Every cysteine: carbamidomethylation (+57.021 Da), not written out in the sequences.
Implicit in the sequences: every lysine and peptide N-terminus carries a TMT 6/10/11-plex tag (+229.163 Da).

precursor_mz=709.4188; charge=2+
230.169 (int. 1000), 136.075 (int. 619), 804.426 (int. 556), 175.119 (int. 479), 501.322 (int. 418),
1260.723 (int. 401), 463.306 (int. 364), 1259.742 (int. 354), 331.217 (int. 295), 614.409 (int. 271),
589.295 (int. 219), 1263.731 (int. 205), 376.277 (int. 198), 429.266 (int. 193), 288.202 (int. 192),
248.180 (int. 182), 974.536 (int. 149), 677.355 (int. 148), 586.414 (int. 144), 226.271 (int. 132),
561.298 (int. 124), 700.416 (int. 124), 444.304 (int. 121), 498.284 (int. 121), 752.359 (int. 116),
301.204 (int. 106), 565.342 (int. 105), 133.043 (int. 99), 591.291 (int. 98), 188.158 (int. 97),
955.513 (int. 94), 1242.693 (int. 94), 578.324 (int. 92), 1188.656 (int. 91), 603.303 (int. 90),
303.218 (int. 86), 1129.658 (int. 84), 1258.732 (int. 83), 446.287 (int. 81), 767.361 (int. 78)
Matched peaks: whole tag at 230.169 | a1 at 303.218 | b1 at 331.217 | y1 at 376.277 | b2 at 444.304 | y2-NH3 at 446.287 | y2 at 463.306 | b3 at 501.322 | y3-NH3 at 561.298 | y3 at 578.324 | a4 at 586.414 | b4 at 614.409 | parent-H2O^2 at 700.416 | y5 at 804.426 | b7 at 955.513 | y7 at 974.536
ID: TIGLPEDSK, probability 99%
Precursor error: +0.0 ppm
Explained intensity: 48%
Bonds covered: 7 of 8
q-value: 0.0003
Source protein: Jerky protein homolog (JRK, O75564)
Residues: 285-293
Organism: Homo sapiens
Residues the ladder does not order: P5-E6

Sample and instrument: Sample source (organism): Homo sapiens. Sample details: strain: SaOS-2; material: osteosarcoma cells; tmt mix: MST4 overexpression and empty vector control, three replicates each. The proteins had been digested by trypsin. Precursors were fragmented using HCD; instrument: Orbitrap Fusion.